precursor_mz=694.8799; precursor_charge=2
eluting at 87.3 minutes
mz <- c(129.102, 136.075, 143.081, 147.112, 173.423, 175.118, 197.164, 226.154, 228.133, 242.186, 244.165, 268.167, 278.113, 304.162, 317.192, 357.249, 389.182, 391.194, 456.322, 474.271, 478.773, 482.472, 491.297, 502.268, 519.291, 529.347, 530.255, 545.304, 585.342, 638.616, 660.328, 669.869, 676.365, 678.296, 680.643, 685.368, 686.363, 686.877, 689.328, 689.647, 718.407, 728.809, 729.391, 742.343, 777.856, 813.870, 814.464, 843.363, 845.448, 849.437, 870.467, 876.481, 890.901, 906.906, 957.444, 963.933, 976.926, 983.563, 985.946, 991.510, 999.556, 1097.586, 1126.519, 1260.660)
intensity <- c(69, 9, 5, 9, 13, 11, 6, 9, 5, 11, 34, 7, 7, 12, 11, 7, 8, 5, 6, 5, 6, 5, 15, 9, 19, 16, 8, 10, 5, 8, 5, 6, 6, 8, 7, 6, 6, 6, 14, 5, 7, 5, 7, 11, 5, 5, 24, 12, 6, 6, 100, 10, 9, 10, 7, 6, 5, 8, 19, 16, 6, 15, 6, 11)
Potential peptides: {"KYNIPLDIDAAR": "99%"}
Calculated mass: 1387.7460 Da; Neutral mass: 1387.745 Da; Order not shown by the fragments: P5-L6, I8-D9
Assigned peaks: immonium Y 136.075; y1 175.118; y3 317.192; b3-NH3 389.182; internal YNI 391.194; a4 491.297; b4-NH3 502.268; b4 519.291; y5 545.304; y6 660.328; precursor-NH3(2+) 686.363; y8 870.467; y9 983.563; y10 1097.586; y11 1260.660

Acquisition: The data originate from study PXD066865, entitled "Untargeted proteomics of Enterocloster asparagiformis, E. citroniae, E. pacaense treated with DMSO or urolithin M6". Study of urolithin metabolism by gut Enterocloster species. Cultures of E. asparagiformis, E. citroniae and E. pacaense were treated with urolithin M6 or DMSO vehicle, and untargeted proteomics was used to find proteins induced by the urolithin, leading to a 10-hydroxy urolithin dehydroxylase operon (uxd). Recorded for this sample: material: cell lysate; treatment: vehicle (DMSO); time: 4 h. The digesting enzyme was trypsin. For these measurements the instrument was Orbitrap Fusion.